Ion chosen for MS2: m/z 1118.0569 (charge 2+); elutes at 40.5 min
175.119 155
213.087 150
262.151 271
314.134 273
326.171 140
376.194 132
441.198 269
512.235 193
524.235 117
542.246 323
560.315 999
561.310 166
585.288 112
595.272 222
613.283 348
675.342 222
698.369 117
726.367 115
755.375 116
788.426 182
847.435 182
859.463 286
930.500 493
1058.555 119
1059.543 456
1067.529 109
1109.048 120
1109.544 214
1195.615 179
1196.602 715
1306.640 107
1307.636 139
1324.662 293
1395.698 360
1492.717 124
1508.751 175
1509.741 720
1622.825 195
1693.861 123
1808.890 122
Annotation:
175.12,y1
262.15,y2
376.19,y3
560.32,y5
675.34,y6
788.43,y7
859.46,y8
930.50,y9
1059.54,y10
1196.60,y11
1324.66,y12
1395.70,y13
1509.74,y14
755.38,y14 2+
1622.83,y15
1693.86,y16
847.44,y16 2+
1808.89,y17
1067.53,y20 2+
314.13,b3
542.25,b5
613.28,b6
726.37,b7
1306.64,y12-H2O
1307.64,y12-NH3
1492.72,y14-NH3
524.24,b5-H2O
595.27,b6-H2O
585.29,a6
698.37,a7
1109.05,prec-H2O 2+
1109.54,prec-NH3 2+
213.09,PD internal
326.17,PDL internal
441.20,PDLD internal
512.24,PDLDA internal
Candidates, best first:
1) TPDLDAINAQHQ[Deamidated]AALDALNSR: 0.95
PTMs: deamidation on Q12; Chemical formula: C93H151N29O35; Calculated mass: 2234.0927 Da; Share of listed intensity explained: 94%; Order not fixed by the main ion series: P2-D3, A17-L18

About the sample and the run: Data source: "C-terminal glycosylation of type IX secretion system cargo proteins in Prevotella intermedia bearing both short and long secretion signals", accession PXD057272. Taxon: Prevotella intermedia ATCC 25611 = DSM 20706. Sample conditions: strain: ATCC 25611; medium: brain-heart infusion and tryptic soy broth with hemin, vitamin K and cysteine; time: 24 h growth. Protein digestion was performed with trypsin. MS instrument: Orbitrap Fusion Lumos.